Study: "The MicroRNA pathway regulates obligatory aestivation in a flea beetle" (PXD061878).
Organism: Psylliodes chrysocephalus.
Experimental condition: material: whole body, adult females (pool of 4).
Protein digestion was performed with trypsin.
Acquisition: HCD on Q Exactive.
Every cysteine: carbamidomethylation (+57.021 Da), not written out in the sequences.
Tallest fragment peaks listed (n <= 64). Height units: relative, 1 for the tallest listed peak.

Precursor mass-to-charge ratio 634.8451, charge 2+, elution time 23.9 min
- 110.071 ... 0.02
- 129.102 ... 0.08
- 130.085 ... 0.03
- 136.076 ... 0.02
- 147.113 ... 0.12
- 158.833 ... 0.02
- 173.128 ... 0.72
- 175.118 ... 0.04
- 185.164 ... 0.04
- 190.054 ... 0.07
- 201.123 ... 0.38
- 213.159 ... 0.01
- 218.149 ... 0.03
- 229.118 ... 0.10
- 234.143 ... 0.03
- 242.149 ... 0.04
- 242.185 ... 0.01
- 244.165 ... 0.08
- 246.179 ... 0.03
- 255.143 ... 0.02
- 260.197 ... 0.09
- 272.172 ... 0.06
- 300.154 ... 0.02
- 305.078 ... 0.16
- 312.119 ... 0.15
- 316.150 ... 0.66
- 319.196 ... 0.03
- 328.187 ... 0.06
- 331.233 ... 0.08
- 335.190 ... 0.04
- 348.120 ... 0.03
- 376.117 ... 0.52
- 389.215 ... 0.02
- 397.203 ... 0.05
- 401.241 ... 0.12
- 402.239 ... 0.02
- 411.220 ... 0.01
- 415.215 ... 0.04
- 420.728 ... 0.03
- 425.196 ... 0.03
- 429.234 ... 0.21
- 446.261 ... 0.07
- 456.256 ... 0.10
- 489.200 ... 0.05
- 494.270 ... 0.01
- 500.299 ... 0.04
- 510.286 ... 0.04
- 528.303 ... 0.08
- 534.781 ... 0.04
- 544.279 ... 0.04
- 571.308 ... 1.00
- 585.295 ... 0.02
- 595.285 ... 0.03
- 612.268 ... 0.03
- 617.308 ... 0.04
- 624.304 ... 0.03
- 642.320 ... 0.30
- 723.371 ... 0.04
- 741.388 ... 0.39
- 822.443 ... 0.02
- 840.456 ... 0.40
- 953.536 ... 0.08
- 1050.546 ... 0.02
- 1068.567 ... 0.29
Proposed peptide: SIDIVVGEHTAK
Match confidence: near certain, 99%
Elemental formula: C55H93N15O19
Calculated monoisotopic mass: 1267.6772 Da
Precursor error: -1.2 ppm
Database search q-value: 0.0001
From protein: Apolipophorin (PSYICH_LOCUS3168, A0A9P0CET2)
Residues the ladder does not order: S1-I2
Peak identities: a2 at 173.128, b3 at 316.150, y8 at 840.456, y7 at 741.388, b2 at 201.123, y6 at 642.320, y10 at 1068.567, b4 at 429.234, a4 at 401.241, y1 at 147.113, y4 at 456.256, int. ID at 229.118, b5 at 528.303, y1-H2O at 129.102, y9 at 953.536, int. DIV at 328.187, y7-H2O at 723.371, y10^2 at 534.781, int. IV-CO at 185.164, b5-H2O at 510.286, y6-H2O at 624.304, y1-NH3 at 130.085, y3 at 319.196, y8^2 at 420.728, y2 at 218.149, imm. H at 110.071, y5 at 585.295, y8-H2O at 822.443, int. IV at 213.159, b4-H2O at 411.220